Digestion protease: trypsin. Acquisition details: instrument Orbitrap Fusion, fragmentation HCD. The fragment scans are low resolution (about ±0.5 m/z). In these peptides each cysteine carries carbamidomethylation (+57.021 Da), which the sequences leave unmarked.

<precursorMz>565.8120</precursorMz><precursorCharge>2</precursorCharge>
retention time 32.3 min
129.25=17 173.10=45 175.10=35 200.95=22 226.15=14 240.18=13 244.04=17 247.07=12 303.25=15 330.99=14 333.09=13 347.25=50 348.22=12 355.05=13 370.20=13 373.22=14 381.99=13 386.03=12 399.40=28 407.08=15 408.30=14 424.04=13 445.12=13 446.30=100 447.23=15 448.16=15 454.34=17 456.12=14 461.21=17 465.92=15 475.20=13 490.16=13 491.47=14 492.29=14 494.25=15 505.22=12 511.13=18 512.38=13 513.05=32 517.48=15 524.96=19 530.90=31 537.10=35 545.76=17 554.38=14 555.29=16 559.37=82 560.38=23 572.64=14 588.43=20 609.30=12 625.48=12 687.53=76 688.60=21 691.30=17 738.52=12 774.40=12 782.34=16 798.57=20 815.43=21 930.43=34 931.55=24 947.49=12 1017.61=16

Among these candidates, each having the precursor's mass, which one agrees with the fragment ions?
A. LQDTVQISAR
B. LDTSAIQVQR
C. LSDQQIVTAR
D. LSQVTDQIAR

Option C: LSDQQIVTAR.

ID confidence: 99%
Annotated peaks:
173.10 a2
175.10 y1
347.25 y3
446.30 y4
447.23 y4 iso1
465.92 y8^2+
555.29 b5-NH3
559.37 y5
560.38 y5 iso1
687.53 y6
688.60 y6 iso1
815.43 y7
930.43 y8
931.55 y8 iso1
1017.61 y9